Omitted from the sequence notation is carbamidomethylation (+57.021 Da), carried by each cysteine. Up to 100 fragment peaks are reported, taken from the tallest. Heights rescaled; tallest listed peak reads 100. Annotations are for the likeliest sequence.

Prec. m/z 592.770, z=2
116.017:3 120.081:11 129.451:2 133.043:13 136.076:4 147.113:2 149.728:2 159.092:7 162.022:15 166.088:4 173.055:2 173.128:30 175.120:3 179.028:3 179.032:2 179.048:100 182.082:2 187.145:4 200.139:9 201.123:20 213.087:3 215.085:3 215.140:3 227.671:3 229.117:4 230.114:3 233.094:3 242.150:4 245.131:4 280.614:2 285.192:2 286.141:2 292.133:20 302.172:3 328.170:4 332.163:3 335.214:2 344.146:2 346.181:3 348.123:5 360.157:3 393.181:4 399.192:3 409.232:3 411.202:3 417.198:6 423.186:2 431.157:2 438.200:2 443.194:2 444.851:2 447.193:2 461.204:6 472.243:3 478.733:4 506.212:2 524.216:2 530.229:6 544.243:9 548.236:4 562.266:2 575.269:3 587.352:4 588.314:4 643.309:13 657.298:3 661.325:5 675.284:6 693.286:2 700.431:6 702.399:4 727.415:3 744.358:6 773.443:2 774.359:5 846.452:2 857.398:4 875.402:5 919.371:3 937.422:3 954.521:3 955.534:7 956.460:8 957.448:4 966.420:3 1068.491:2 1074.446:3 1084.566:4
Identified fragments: y1 +C 179.048 | y2 +I 292.133 | y3 +T 393.181 | y4 +M 524.216 | b2 +TV 201.123 | b3 +T 302.172 | b4 +D 417.198 | b5 +M 548.236 | b6 +L 661.325 | y4-H2O 506.212 | y8-H2O 966.420 | b4-H2O 399.192 | b5-H2O 530.229 | b6-H2O 643.309 | b7-H2O 774.359 | b8-H2O 875.402 | a2 173.128 | int(TI-CO) 187.145 | int(MT-H2O) 215.085 | int(TI) 215.140 | int(MT) 233.094 | int(ML) 245.131 | int(LMT-H2O) 328.170 | int(LMT) 346.181 | int(TDM) 348.123 | int(DML) 360.157 | int(VTDM) 447.193 | int(TDML) 461.204 | imm(C(cam)) 133.043
Suggested sequence: TVTDMLMTIC, almost certain, 99%
PTMs: only the fixed ones | Elemental formula: C48H85N11O17S3 | Calculated mass: 1183.5287 Da | Intensity explained: 56% | Backbone bonds with an ion: 8 of 9 | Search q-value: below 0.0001 | Observed mass: 1183.525 Da | Termini: one end was not made by the enzyme | Order not shown by the fragments: T1-V2

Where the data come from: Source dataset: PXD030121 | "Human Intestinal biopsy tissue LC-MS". The sample under study is from Homo sapiens. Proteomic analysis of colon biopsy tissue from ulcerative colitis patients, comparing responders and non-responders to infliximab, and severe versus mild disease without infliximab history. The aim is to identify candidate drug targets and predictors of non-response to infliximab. The sample: material: colon biopsy tissue; clinical group: severe ulcerative colitis; treatment: none (no infliximab history). The protease here was trypsin. Fragment spectra were generated by HCD and measured on Orbitrap Exploris 480.